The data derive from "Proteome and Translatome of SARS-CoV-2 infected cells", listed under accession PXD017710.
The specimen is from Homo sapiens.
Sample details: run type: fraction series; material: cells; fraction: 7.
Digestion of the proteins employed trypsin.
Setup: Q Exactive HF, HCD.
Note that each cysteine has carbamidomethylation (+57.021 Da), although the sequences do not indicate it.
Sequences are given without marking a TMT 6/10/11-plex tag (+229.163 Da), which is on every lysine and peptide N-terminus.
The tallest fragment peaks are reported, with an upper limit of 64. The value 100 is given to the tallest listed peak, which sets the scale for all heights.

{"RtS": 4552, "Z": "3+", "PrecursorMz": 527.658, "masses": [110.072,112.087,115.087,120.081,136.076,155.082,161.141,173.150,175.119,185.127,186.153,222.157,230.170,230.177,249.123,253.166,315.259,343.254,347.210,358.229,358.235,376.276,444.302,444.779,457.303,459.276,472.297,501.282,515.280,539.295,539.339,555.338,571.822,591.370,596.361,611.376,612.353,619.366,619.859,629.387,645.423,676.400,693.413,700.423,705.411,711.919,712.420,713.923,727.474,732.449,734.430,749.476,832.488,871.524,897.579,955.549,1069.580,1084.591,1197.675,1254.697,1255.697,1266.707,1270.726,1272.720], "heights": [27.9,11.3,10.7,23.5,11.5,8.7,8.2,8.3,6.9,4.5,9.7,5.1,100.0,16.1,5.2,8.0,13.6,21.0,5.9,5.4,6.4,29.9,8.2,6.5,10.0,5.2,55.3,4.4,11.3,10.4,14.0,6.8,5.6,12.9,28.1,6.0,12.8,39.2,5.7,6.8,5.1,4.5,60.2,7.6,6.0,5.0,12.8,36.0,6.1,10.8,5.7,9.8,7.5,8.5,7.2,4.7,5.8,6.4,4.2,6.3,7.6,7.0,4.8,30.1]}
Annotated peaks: 230.170 is intact tag | 693.413 is y4 | 472.297 is b2 | 619.366 is b3 | 376.276 is y1 | 596.361 is y3 | 120.081 is imm(F) | 343.254 is b1 | 539.339 is y2 | 315.259 is a1 | 591.370 is a3 | 136.076 is imm(Y) | 112.087 is imm(R-NH3) | 732.449 is b4 | 155.082 is internal PG | 871.524 is b5-NH3 | 444.302 is a2 | 832.488 is y5-NH3 | 555.338 is y7^2 | 444.779 is b5^2 | 347.210 is y4^2 | 619.859 is y8^2
Top hit: IEFLRPGYK
Confidence: 99%
Runners-up: none
Modifications: only the fixed ones
Molecular formula: C70[13C]8H123N15[15N]2O17
Bond coverage: 8 of 8
Species: Homo sapiens